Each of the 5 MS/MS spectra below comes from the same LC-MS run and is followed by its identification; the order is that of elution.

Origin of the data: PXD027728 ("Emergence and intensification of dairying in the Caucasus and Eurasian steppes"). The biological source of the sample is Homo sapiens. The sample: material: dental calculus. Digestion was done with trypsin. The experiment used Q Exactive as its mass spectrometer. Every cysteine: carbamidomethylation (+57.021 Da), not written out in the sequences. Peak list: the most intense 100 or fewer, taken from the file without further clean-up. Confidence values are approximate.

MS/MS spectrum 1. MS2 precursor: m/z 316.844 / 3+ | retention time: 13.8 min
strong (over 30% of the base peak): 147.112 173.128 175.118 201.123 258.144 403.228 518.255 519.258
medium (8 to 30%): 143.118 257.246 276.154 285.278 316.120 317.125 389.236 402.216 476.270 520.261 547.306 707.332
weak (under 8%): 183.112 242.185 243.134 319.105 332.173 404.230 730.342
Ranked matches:
#1 LKCASLQ[Deamidated]K - secure
Fragment annotation: y1 = 147.11 | b2 = 242.19 | y2-18 = 258.14 | y2 = 276.15 | int CAS = 319.11 | y3 = 389.24 | b3 = 402.22 | y4 = 476.27 | y5 = 547.31 | y6 = 707.33

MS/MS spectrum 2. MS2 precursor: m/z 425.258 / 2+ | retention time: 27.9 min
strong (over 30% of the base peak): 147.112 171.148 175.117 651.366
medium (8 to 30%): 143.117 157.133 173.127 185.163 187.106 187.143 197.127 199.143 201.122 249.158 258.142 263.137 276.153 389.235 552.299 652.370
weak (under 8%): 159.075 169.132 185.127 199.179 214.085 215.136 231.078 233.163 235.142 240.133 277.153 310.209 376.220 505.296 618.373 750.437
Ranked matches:
#1 VVVYLQ[Deamidated]K - secure
Fragment annotation: y1 = 147.11 | a2 = 171.15 | b2 = 199.14 | int VY-28 = 235.14 | int YL-28 = 249.16 | y2-18 = 258.14 | int VY = 263.14 | y2 = 276.15 | int YL = 277.15 | int VYL = 376.22 | y3 = 389.24 | y4 = 552.30 | y5 = 651.37 | y5 13C = 652.37 | y6 = 750.44

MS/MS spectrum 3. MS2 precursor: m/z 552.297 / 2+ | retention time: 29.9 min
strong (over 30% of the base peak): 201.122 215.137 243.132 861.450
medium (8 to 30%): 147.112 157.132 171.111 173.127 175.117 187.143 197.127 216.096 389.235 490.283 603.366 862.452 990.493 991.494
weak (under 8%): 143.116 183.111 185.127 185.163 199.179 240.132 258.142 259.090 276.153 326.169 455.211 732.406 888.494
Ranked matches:
#1 IEEQ[Deamidated]LTLEK - secure
Fragment annotation: y1 = 147.11 | a2 = 215.14 | b2 = 243.13 | y2-18 = 258.14 | int EE = 259.09 | y2 = 276.15 | y3 = 389.24 | y4 = 490.28 | y5 = 603.37 | y6 = 732.41 | y7 = 861.45 | y7 13C = 862.45 | y8 = 990.49 | y8 13C = 991.49

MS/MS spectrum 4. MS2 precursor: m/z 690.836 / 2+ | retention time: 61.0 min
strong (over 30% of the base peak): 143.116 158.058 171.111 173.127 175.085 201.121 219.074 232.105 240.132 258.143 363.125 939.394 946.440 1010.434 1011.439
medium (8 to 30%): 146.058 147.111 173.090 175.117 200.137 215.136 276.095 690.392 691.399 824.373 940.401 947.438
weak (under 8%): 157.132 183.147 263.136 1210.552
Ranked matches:
#1 GISLAN[Deamidated]WM[Oxidation]CLAK - secure
Fragment annotation: a2 = 143.12 | y1 = 147.11 | b2 = 171.11 | y2-18 = 200.14 | y2-17 = 201.12 | b3-18 = 240.13 | b3 = 258.14 | y6 = 824.37 | y7 = 939.39 | y7 13C = 940.40 | y8-64 = 946.44 | y8-64 13C = 947.44 | y8 = 1010.43 | y8 13C = 1011.44 | y10 = 1210.55

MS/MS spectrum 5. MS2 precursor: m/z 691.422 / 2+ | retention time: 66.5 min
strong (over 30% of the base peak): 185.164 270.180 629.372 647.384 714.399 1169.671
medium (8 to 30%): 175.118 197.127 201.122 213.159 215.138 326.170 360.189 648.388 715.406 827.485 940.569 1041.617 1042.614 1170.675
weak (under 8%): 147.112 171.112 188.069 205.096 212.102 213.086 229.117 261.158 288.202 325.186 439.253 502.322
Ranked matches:
#1 VLGATLLPDLIQ[Deamidated]K - probable
Fragment annotation: y1 = 147.11 | int LG = 171.11 | a2 = 185.16 | int TL-18 = 197.13 | int DL-28 = 201.12 | int PD = 213.09 | b2 = 213.16 | int TL = 215.14 | int DL = 229.12 | b3 = 270.18 | int LPD = 326.17 | int LLPD = 439.25 | y4 = 502.32 | y6 = 714.40 | y6 13C = 715.41 | y7 = 827.49 | y8 = 940.57 | y9 = 1041.62 | y9 13C = 1042.61 | y11 = 1169.67 | y11 13C = 1170.68